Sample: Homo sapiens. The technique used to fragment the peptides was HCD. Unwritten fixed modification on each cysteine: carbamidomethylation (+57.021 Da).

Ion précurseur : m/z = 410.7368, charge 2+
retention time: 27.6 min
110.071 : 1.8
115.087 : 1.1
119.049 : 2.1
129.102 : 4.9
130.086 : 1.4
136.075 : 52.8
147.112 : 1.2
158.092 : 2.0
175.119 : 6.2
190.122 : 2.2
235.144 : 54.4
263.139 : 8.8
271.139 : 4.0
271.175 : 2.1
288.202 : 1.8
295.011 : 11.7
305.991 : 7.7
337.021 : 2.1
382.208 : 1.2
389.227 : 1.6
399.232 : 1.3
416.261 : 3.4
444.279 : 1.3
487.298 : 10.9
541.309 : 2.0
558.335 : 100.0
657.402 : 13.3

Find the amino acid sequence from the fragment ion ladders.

Neutral mass 819.459 Da (precursor m/z 410.7368, 2+).

y ions: C-terminus first, starting mass water plus a proton (19.018):
y1 175.119: +156.101 = R
y2 288.202: +113.083 = L/I
y3 416.261: +128.059 = Q
y4 487.298: +71.037 = A
y5 558.335: +71.037 = A
y6 657.402: +99.067 = V
From the last y ion to the whole peptide (MH+): 163.06 = Y

The matched peptide is YVAAQLR, calculated mass 819.460 Da. The steps do not tell L from I, so the letters chosen there are not shown by the ladders.

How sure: 99%
Peak labels: 136.075 imm Y, 158.092 y1-NH3, 175.119 y1, 235.144 a2, 263.139 b2, 271.139 int AAQ, 271.175 y2-NH3, 288.202 y2, 399.232 y3-NH3, 416.261 y3, 487.298 y4, 541.309 y5-NH3, 558.335 y5, 657.402 y6